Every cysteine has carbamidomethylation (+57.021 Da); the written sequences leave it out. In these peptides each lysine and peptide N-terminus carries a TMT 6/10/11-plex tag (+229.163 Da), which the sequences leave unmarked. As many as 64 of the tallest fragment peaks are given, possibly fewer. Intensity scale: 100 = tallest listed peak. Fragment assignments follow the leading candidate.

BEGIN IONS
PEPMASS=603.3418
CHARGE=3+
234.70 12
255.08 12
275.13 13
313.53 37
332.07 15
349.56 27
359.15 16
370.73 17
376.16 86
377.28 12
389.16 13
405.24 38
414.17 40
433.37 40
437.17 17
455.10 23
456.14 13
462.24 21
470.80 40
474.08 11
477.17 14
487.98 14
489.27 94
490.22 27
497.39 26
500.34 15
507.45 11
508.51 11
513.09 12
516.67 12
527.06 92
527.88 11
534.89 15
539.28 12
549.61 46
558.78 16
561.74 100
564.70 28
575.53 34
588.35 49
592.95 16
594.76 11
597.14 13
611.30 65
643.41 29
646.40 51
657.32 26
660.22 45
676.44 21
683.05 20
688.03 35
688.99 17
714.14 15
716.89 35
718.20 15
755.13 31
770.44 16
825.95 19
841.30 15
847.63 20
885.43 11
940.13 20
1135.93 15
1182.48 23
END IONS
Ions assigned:
* 376.16 = y1
* 489.27 = y2
* 588.35 = y3
* 755.13 = y4
* 534.89 = y7++
* 359.15 = b1
* 370.73 = b4++
* 414.17 = b5++
* 470.80 = b6++
* 527.06 = b7++
* 660.22 = b9++
* 716.89 = b10++
* 657.32 = y4-H3PO4
* 770.44 = y5-H3PO4
* 405.24 = b5-H2O++
* 561.74 = b8-H3PO4++
* 611.30 = b9-H3PO4++ or b8++
* 377.28 = y1 13C
* 490.22 = y2 13C
Potential peptides: {"EPFHSILS(ph)VLK": "98%"}
Precursor error: -0.8 ppm
Share of listed intensity explained: 49%
Bond coverage: 8 of 10
Protein match: NAD(P)H-hydrate epimerase (NAXE, Q8NCW5)
Organism: Homo sapiens
Measured neutral mass: 1807.004 Da

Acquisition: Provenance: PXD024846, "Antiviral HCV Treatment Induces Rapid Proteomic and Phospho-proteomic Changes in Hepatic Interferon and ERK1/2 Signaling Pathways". Organism: Homo sapiens. Experimental condition: material: liver biopsy; clinical group: chronic hepatitis C virus infection; treatment: before and after direct-acting antiviral therapy mixed in TMT plex. Acquisition instrument: Orbitrap Fusion. Fragment masses are of low resolution, good to about 0.5 m/z.